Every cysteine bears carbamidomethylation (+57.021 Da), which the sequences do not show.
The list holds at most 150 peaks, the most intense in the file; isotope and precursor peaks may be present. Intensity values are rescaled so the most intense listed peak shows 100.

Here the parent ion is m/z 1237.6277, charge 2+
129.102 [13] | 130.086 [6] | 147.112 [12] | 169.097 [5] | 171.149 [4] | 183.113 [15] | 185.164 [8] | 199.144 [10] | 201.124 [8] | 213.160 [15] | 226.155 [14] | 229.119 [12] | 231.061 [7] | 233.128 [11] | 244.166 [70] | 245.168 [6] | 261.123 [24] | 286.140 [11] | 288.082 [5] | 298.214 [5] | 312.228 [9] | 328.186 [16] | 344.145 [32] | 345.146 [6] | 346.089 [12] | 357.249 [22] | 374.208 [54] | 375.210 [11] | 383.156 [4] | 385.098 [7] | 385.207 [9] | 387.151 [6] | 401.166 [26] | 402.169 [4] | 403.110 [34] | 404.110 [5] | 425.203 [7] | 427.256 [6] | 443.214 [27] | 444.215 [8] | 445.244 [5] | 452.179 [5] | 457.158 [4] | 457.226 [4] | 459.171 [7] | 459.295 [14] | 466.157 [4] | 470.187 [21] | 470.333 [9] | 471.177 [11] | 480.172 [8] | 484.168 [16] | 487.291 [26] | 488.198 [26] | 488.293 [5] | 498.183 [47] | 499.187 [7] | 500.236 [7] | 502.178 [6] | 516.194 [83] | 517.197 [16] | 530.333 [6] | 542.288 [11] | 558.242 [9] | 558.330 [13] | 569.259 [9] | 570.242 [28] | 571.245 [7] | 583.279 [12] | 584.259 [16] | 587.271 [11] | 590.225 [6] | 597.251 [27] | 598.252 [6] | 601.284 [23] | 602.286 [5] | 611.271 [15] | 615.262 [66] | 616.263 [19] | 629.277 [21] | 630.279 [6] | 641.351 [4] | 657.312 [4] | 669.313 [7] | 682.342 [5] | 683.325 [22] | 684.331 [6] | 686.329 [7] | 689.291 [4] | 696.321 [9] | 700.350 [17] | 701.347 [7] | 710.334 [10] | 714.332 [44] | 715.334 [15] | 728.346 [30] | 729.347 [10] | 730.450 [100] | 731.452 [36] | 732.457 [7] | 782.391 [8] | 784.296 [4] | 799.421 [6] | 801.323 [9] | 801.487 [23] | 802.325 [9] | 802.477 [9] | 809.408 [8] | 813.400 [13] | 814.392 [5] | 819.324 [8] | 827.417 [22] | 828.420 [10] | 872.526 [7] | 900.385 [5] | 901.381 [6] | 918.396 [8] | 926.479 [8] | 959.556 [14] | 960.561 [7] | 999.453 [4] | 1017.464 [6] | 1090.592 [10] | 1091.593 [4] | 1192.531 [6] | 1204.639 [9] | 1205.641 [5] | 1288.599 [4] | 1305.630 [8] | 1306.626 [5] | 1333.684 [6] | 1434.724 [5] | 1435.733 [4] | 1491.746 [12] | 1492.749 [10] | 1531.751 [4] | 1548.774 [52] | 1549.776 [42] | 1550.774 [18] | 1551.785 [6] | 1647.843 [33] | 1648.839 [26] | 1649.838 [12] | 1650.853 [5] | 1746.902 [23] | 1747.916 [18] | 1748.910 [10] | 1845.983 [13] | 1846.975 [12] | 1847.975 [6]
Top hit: IGDDDIVVVGGTENMSAAPYLLPK
Match probability: 99%
Chemical formula: C109H176N26O37S; Precursor mass error: -0.1 ppm; Bonds covered: 20 of 23; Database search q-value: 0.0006; Precursor neutral mass: 2473.241 Da; Order not fixed by the main ion series: I1-D3, P19-Y20
Annotation: 147.112 -> y1, 244.166 -> y2, 357.249 -> y3, 470.333 -> y4, 730.450 -> y6, 801.487 -> y7, 872.526 -> y8, 959.556 -> y9, 1090.592 -> y10, 1204.639 -> y11, 1333.684 -> y12, 1434.724 -> y13, 1491.746 -> y14, 1548.774 -> y15, 1647.843 -> y16, 1746.902 -> y17, 1845.983 -> y18, 286.140 -> b3, 401.166 -> b4, 516.194 -> b5, 629.277 -> b6, 728.346 -> b7, 827.417 -> b8, 926.479 -> b9, 129.102 -> y1-18, 130.086 -> y1-17, 226.155 -> y2-18, 1531.751 -> y15-17, 383.156 -> b4-18, 498.183 -> b5-18, 611.271 -> b6-18, 710.334 -> b7-18, 809.408 -> b8-18, 488.198 -> a5, 601.284 -> a6, 700.350 -> a7, 799.421 -> a8, 169.097 -> AP internal, 171.149 -> VV-28 internal, 185.164 -> IV-28 internal, 199.144 -> VV internal, 201.124 -> DI-28 internal, 213.160 -> IV internal, 229.119 -> DI internal, 231.061 -> DD internal, 233.128 -> PY-28 internal, 261.123 -> PY internal, 288.082 -> GDD internal, 298.214 -> VVV internal, 312.228 -> IVV internal, 328.186 -> DIV internal, 344.145 -> DDI internal, 346.089 -> DDD internal, 374.208 -> PYL internal, 403.110 -> GDDD internal, 427.256 -> DIVV internal, 443.214 -> DDIV internal, 445.244 -> APYL internal, 459.171 -> DDDI internal, 487.291 -> PYLL internal, 245.168 -> y2 13C, 345.146 -> DDI internal 13C, 375.210 -> PYL internal 13C, 402.169 -> b4 13C, 404.110 -> GDDD internal 13C, 444.215 -> DDIV internal 13C, 488.293 -> PYLL internal 13C, 499.187 -> b5-18 13C, 517.197 -> b5 13C, 602.286 -> a6 13C, 630.279 -> b6 13C, 701.347 -> a7 13C, 729.347 -> b7 13C, 731.452 -> y6 13C, 732.457 -> y6 13C2, 828.420 -> b8 13C, 960.561 -> y9 13C, 1091.593 -> y10 13C, 1205.641 -> y11 13C, 1435.733 -> y13 13C, 1492.749 -> y14 13C, 1549.776 -> y15 13C, 1550.774 -> y15 13C2, 1551.785 -> y15 13C3, 1648.839 -> y16 13C, 1649.838 -> y16 13C2, 1650.853 -> y16 13C3, 1747.916 -> y17 13C, 1748.910 -> y17 13C2, 1846.975 -> y18 13C, 1847.975 -> y18 13C2

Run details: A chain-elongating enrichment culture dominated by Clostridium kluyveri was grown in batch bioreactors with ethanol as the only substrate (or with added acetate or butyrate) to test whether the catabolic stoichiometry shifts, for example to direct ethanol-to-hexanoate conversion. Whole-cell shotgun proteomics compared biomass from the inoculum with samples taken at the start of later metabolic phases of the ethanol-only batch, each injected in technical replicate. The sample: organism: Clostridium kluyveri-dominated enrichment culture; material: cell pellet; medium: mineral medium. Proteins were subjected to digestion with trypsin. Peptides were fragmented with HCD and the spectra were recorded on Q Exactive.